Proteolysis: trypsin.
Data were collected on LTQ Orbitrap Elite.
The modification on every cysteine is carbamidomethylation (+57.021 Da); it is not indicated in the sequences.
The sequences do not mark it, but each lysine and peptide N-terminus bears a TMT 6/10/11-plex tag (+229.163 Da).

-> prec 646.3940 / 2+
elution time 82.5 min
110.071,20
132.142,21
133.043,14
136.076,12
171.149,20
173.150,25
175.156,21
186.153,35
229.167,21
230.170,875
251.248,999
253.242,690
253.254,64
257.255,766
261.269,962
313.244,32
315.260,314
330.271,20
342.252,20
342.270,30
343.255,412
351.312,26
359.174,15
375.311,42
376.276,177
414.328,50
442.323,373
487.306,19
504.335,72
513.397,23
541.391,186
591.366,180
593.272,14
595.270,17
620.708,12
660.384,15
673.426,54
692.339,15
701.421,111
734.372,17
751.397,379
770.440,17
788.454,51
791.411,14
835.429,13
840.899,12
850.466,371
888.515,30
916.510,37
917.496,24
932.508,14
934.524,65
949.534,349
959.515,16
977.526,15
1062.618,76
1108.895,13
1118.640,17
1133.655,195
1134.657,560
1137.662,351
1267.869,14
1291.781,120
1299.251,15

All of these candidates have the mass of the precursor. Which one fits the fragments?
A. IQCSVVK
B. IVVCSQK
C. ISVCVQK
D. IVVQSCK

Choice B (IVVCSQK).

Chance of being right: 99%
Interpreted peaks: 133.043 immonium C(cam); 230.170 tag ion; 315.260 a1; 343.255 b1; 359.174 int(VVC); 376.276 y1; 414.328 a2; 442.323 b2; 487.306 y2-NH3; 504.335 y2; 513.397 a3; 541.391 b3; 591.366 y3; 673.426 a4; 701.421 b4; 734.372 y4-NH3; 751.397 y4; 770.440 b5-H2O; 788.454 b5; 850.466 y5; 888.515 a6; 916.510 b6; 932.508 y6-NH3; 949.534 y6; 1291.781 precursor